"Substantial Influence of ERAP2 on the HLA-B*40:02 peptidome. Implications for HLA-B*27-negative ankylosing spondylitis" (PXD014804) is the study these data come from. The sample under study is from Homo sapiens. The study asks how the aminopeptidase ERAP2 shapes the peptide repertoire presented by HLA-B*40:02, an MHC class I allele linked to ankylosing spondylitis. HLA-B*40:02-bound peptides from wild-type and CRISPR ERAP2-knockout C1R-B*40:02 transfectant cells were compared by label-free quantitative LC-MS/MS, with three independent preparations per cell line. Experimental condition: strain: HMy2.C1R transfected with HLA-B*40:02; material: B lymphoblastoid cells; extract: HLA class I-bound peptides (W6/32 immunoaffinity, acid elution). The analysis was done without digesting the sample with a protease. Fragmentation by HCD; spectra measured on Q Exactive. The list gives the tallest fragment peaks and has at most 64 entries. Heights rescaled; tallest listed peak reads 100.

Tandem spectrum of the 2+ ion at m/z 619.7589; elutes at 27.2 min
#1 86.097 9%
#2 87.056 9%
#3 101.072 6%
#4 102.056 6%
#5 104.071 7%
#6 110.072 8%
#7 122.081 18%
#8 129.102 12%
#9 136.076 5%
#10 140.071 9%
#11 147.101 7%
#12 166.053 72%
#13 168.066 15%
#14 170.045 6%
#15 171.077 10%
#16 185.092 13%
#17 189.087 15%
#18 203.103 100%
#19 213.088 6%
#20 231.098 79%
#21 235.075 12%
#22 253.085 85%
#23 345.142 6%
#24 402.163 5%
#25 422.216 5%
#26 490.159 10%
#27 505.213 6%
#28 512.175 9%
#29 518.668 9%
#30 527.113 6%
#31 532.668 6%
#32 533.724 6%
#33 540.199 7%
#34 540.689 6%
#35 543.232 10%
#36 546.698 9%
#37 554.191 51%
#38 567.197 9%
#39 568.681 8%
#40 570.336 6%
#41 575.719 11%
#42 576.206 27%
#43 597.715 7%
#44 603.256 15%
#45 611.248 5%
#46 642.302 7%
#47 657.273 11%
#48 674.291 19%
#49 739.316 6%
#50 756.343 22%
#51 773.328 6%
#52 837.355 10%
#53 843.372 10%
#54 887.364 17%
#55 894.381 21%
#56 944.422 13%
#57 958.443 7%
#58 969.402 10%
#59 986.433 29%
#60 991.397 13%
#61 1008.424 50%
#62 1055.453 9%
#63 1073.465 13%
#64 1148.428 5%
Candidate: TENGYAHNVSM[+15.9949], confident, 99%
Chemical formula: C50H75N15O20S; Error: -0.1 ppm; Share of listed intensity explained: 64%; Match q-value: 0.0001; Protein: Kinetochore protein NDC80 homolog (NDC80, O14777); Protein's organism: Homo sapiens; Order not fixed by the main ion series: T1-E2
Peak identities:
#1 86.097 9% "n/a"
#2 87.056 9% "N immonium"
#3 101.072 6% "n/a"
#4 102.056 6% "E immonium"
#5 104.071 7% "n/a"
#6 110.072 8% "H immonium"
#7 122.081 18% "n/a"
#8 129.102 12% "n/a"
#9 136.076 5% "Y immonium"
#10 140.071 9% "n/a"
#11 147.101 7% "n/a"
#12 166.053 72% "y1"
#13 168.066 15% "n/a"
#14 170.045 6% "n/a"
#15 171.077 10% "n/a"
#16 185.092 13% "n/a"
#17 189.087 15% "y2-CH4SO"
#18 203.103 100% "a2"
#19 213.088 6% "b2-H2O"
#20 231.098 79% "b2"
#21 235.075 12% "y2-H2O"
#22 253.085 85% "y2"
#23 345.142 6% "b3"
#24 402.163 5% "b4"
#25 422.216 5% "AHNV internal"
#26 490.159 10% "n/a"
#27 505.213 6% "n/a"
#28 512.175 9% "n/a"
#29 518.668 9% "n/a"
#30 527.113 6% "n/a"
#31 532.668 6% "n/a"
#32 533.724 6% "n/a"
#33 540.199 7% "n/a"
#34 540.689 6% "n/a"
#35 543.232 10% "n/a"
#36 546.698 9% "n/a"
#37 554.191 51% "n/a"
#38 567.197 9% "n/a"
#39 568.681 8% "n/a"
#40 570.336 6% "n/a"
#41 575.719 11% "n/a"
#42 576.206 27% "n/a"
#43 597.715 7% "n/a"
#44 603.256 15% "y5"
#45 611.248 5% "precursor-NH3^2+"
#46 642.302 7% "n/a"
#47 657.273 11% "y6-NH3"
#48 674.291 19% "y6"
#49 739.316 6% "n/a"
#50 756.343 22% "n/a"
#51 773.328 6% "b7"
#52 837.355 10% "y7"
#53 843.372 10% "n/a"
#54 887.364 17% "b8"
#55 894.381 21% "y8"
#56 944.422 13% "y9-CH4SO"
#57 958.443 7% "a9"
#58 969.402 10% "b9-NH3"
#59 986.433 29% "b9"
#60 991.397 13% "y9-NH3"
#61 1008.424 50% "y9"
#62 1055.453 9% "b10-H2O"
#63 1073.465 13% "b10"
#64 1148.428 5% "n/a"